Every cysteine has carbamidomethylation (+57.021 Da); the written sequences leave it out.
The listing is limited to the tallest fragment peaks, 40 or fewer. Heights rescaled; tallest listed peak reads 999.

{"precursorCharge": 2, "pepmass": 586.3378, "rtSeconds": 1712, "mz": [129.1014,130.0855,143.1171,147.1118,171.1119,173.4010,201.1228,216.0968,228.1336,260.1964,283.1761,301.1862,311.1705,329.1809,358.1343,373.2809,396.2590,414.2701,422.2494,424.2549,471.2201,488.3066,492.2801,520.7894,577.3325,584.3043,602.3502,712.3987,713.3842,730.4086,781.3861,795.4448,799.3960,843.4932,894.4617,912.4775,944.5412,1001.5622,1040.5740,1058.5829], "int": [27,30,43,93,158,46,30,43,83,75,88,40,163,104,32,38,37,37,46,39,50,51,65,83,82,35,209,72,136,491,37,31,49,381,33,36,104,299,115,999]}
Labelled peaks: 147.1118 [y1]; 260.1964 [y2]; 373.2809 [y3]; 488.3066 [y4]; 602.3502 [y5]; 730.4086 [y6]; 843.4932 [y7]; 422.2494 [y7++]; 944.5412 [y8]; 1001.5622 [y9]; 1058.5829 [y10]; 171.1119 [b2]; 228.1336 [b3]; 329.1809 [b4]; 799.3960 [b8]; 912.4775 [b9]; 129.1014 [y1-H2O]; 130.0855 [y1-NH3]; 712.3987 [y6-H2O]; 713.3842 [y6-NH3]; 492.2801 [y9-H2O++]; 1040.5740 [y10-H2O]; 520.7894 [y10-H2O++]; 311.1705 [b4-H2O]; 424.2549 [b5-H2O]; 781.3861 [b8-H2O]; 894.4617 [b9-H2O]; 143.1171 [a2]; 301.1862 [a4]; 577.3325 [parent-H2O++]; 216.0968 [int. GGT]; 358.1343 [int. QND]; 471.2201 [int. IQND]
Candidate peptides:
- IGGTIQNDILK (possible)
- LGGTLQNDILK (possible)
Leucine and isoleucine cannot be told apart here.

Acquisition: Taxonomy: Ferrimicrobium acidiphilum DSM 19497. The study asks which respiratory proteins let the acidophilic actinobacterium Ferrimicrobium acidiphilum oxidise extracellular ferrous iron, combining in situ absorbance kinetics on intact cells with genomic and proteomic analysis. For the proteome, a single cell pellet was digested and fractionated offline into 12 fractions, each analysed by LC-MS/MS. Sample conditions: run type: fraction series; strain: DSM 19497; material: cells; fraction: basic reverse phase fraction 09. Peptides were produced with trypsin as the protease. Acquired on Orbitrap Fusion with HCD.